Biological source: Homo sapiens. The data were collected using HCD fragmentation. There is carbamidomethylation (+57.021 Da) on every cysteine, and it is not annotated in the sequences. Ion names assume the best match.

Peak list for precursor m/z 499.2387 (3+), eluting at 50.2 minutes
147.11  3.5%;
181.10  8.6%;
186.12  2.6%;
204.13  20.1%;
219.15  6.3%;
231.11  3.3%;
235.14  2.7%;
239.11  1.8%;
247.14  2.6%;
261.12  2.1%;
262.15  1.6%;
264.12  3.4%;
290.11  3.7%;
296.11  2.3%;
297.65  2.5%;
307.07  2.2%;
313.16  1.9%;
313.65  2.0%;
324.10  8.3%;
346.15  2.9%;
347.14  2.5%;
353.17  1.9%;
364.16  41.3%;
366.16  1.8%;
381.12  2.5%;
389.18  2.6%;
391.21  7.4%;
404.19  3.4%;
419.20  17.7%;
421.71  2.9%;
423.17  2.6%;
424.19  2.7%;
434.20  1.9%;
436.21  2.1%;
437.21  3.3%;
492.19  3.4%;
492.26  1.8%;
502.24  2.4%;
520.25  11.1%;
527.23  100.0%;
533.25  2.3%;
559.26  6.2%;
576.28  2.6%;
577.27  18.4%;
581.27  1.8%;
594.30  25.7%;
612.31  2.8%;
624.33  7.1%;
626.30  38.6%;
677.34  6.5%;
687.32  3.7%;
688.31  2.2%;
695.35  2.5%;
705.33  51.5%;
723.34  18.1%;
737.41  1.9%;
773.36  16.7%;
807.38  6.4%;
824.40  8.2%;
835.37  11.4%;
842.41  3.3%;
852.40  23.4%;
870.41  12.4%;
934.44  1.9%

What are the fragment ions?
y_4 527.23; b_7-H2O 705.33; y_3 364.16; y_5 626.30; b_8-H2O 852.40; y_2 204.13; b_6-H2O 577.27; b_7 723.34; b_4-H2O 419.20; y_6 773.36; b_8 870.41; b_5-H2O 520.25; int(YC) 324.10; int(FV-CO) 219.15; y_1 147.11; y_4 2+ 264.12; a_8 842.41; b_4 437.21; y_3-H2O 346.15; int(HTGQ) 424.19; int(FV) 247.14; int(VYC) 423.17; y_2-H2O 186.12; a_7 695.35; y_3-NH3 347.14; int(YCG) 381.12; int(YC-CO) 296.11; y_5 2+ 313.65; b_7-H2O 2+ 353.17; int(TGQF) 434.20; int(HT) 239.11

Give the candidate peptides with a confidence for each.
1) EGIHTGQFVYCGK (secure, 99%)

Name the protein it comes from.
Large ribosomal subunit protein uL2 (RPL8, P62917), residues 80 to 92.

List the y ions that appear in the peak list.
y1, y2, y3, y4, y5 and y6.

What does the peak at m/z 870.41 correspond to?
The annotation at m/z 870.41 is b_8, which stands for the first 8 residues (EGIHTGQF), charge 1+.